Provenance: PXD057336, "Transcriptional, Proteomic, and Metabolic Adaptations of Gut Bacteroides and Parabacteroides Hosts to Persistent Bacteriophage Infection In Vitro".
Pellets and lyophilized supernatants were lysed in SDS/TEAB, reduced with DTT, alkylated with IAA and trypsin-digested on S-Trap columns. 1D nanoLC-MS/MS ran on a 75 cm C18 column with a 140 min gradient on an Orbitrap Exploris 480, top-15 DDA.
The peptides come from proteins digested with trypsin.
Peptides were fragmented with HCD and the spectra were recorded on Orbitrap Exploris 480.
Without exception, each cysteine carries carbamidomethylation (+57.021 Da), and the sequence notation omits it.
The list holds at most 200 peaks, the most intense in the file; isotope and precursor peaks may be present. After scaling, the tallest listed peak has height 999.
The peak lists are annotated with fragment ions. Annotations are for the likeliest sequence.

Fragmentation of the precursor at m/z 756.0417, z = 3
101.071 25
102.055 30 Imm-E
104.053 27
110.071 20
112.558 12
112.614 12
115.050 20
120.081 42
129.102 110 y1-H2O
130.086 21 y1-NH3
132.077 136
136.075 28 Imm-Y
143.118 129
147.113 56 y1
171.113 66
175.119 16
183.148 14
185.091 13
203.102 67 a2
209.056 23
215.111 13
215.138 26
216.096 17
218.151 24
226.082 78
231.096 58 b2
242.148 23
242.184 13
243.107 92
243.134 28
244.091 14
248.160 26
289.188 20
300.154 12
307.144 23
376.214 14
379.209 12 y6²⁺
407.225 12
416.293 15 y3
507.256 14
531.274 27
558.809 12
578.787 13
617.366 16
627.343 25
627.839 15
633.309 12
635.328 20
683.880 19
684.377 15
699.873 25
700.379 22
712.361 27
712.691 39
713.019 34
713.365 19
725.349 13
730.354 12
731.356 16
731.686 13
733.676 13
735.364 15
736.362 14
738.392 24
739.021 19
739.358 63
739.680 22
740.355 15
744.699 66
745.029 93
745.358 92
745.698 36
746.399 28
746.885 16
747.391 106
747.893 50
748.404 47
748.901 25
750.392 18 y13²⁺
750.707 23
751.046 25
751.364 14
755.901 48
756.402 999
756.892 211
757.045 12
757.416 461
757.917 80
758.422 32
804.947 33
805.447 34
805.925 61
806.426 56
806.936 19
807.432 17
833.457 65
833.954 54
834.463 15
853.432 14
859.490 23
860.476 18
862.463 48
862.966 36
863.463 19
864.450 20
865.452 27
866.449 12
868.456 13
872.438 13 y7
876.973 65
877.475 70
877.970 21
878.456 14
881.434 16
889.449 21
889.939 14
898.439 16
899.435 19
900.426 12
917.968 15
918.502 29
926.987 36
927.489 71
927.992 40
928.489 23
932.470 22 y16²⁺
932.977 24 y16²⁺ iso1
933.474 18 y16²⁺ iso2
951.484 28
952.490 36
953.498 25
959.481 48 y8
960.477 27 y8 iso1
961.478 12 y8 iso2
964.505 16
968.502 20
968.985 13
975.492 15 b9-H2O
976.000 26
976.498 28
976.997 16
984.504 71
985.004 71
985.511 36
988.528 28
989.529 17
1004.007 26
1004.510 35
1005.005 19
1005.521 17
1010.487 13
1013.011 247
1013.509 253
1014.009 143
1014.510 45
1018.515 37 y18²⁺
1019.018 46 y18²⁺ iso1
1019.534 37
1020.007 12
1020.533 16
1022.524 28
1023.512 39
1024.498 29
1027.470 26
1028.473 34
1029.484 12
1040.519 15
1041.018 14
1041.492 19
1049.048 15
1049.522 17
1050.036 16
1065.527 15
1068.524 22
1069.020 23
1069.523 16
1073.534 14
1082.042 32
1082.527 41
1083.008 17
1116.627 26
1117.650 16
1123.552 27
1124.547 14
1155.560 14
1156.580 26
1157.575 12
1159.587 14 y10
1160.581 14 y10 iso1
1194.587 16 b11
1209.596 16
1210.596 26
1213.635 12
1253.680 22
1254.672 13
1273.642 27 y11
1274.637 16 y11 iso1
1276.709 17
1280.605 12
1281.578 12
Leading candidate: TETASYNLLNSISDPEDLRK (probable, 90%)
Modified residues: none | Molecular formula: C96H156N26O37 | Calculated monoisotopic mass: 2265.1125 Da | Error: -4.1 ppm | Share of listed intensity explained: 10% | Backbone bonds with an ion: 11 of 19 | From protein: 1-deoxy-D-xylulose-5-phosphate synthase (dxs, A0AB37M9E9) | Position in protein: 3-22 | Organism: Bacteroides intestinalis | Precursor neutral mass: 2265.103 Da